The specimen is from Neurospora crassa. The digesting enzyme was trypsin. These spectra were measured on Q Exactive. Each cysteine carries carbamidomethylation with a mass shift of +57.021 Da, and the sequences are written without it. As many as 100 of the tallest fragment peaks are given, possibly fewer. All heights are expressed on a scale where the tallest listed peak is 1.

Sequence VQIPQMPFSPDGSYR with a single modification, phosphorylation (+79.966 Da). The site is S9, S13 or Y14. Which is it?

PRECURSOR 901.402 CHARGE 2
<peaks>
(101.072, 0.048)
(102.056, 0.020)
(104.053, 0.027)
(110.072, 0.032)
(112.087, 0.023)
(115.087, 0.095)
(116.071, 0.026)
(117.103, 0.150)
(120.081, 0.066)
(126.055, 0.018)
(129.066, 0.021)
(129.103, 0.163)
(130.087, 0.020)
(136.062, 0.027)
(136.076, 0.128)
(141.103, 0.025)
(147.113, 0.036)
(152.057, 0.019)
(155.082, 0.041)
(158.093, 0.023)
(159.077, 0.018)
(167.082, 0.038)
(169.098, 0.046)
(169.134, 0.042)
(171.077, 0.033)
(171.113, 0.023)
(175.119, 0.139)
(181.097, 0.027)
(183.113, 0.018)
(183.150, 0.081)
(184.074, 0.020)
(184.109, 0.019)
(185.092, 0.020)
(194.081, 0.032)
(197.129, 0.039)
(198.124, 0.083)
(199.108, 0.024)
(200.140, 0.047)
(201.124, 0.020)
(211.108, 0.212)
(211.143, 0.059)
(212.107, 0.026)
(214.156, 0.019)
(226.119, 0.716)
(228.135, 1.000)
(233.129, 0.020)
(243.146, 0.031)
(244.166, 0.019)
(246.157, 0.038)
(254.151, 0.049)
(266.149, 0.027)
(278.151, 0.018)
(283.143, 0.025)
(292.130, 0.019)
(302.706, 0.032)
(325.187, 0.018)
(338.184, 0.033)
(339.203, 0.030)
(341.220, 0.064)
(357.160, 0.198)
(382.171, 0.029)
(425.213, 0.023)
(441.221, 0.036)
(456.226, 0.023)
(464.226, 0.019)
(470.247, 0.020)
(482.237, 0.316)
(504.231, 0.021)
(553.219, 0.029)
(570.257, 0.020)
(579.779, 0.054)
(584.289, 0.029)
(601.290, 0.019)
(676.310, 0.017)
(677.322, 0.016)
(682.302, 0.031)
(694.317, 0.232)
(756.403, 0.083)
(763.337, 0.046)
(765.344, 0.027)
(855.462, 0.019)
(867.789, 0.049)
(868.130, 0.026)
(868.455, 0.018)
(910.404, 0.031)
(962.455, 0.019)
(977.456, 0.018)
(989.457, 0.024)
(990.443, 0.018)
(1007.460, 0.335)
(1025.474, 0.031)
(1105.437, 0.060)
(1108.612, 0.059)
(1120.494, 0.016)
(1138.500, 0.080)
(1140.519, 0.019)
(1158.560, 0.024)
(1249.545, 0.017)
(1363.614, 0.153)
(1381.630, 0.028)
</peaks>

The site is S9, that is, VQIPQMPFS(+79.97)PDGSYR. S9, not S13, is consistent with y3 at 425.213, y4 at 482.237 and y6 at 694.317. Fits S9, not Y14: y2 at 338.184, y4 at 482.237 and y6 at 694.317.

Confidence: confident, 99%
Peak identities:
ion	m/z
b2	228.135
internal PQ	226.119
y9-98	1007.460
y4	482.237
y6	694.317
b2-17	211.108
internal PQM	357.160
y12-98	1363.614
y1	175.119
immonium Y	136.076
internal PQ-28	198.124
internal IP-28	183.150
y10-98	1138.500
immonium F	120.081
b3	341.220
y9	1105.437
internal IP	211.143
immonium Q	101.072
a2	200.140
y7-98	763.337
y2	338.184
y12-98^2+	682.302
y8-98	910.404
internal QIP	339.203
y7-98^2+	382.171
y9^2+	553.219
immonium M	104.053
immonium R-17	112.087
y1-17	158.093
y3	425.213
y9-98^2+	504.231
internal IPQM	470.247
y4-18	464.226
y6-18	676.310